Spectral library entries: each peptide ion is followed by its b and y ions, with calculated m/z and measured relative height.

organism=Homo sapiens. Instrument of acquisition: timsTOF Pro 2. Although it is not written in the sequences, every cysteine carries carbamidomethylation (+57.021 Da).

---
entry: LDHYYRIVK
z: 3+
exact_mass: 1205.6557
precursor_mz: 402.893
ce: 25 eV
mz_array: [421.250,424.706,489.780,515.366,529.241,547.293,678.430,692.304,841.493,848.405,961.489]
intensity_array: [74.7,70.6,100.0,28.8,53.5,58.3,29.4,42.9,94.7,45.9,25.9]
label: ["y6 2+","b6 2+","y7 2+","y4","b4","y8 2+","y5","b5","y6","b6","b7"]

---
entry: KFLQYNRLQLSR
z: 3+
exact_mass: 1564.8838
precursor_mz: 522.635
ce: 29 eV
mz_array: [262.151,276.171,475.764,503.294,517.313,525.296,589.325,616.378,645.867,652.877,680.377,719.402]
intensity_array: [12.0,9.4,18.8,11.5,36.5,15.2,13.8,9.0,100.0,16.2,12.7,42.0]
label: ["y2","b2","b7 2+","y4","b4","y8 2+","y9 2+","y5","y10 2+","b10 2+","b5","y11 2+"]

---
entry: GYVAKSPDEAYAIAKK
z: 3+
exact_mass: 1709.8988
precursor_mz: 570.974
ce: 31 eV
mz_array: [320.160,459.329,474.227,519.293,530.366,553.298,606.325,660.862,693.429,696.380,745.914,764.466,818.404,947.447,1105.589,1192.621]
intensity_array: [46.1,44.1,81.5,28.7,41.3,43.3,23.6,54.7,35.4,100.0,8.3,55.9,34.6,28.3,25.6,29.5]
label: ["b3","y4","b9 2+","b5","y5","y10 2+","b6","y12 2+","y6","y13 2+","y14 2+","y7","b8","b9","y10","y11"]